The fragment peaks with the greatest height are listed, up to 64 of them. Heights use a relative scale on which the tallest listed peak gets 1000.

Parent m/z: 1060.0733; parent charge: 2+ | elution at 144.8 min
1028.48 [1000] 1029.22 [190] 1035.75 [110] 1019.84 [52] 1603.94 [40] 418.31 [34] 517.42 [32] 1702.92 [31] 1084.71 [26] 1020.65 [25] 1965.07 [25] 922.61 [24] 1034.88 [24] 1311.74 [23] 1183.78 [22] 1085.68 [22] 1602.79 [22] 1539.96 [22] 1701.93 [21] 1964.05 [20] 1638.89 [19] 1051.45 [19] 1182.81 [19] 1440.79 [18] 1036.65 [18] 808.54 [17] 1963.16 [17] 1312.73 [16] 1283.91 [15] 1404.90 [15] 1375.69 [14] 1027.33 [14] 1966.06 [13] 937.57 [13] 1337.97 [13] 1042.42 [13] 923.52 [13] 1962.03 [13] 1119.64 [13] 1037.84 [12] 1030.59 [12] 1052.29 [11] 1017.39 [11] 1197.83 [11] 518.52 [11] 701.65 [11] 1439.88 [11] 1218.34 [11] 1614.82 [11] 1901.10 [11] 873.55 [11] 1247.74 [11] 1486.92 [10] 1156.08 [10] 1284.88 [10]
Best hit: (tmtpro)-LVYQNIFTAM(ox)QAMIR
Chance of being right: 0.55
Competing matches: (tmtpro)-LVYQNIFTAMQAM(ox)IR (0.35)
Measured neutral mass: 2118.132 Da
Peaks accounted for, assuming the first:
| m/z | ion |
|---|---|
| 1084.71 | y9 |
| 1311.74 | y11 |
| 1602.79 | y13 |
| 1701.93 | y14 |
| 418.31 | b1 |
| 517.42 | b2 |
| 922.61 | b5 |
| 1035.75 | b6 |
| 1182.81 | b7 |
| 518.52 | b2 iso1 |
| 923.52 | b5 iso1 |
| 1036.65 | b6 iso1 |
| 1085.68 | y9 iso1 |
| 1312.73 | y11 iso1 |

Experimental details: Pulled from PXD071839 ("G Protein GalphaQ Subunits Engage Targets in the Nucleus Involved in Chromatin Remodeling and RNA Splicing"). The sample was obtained from Homo sapiens. Experimental condition: strain: HEK293A; material: cells; extract: streptavidin pulldown of biotinylated proteins; multiplexed conditions: Galphaq(Q209L)-TurboID, Galphaq(wild type)-TurboID, TurboID-CaaX control. The enzyme used for digestion was trypsin. Instrument used: Orbitrap Fusion. Fragmentation used: CID. The fragment scans are low resolution (about ±0.5 m/z).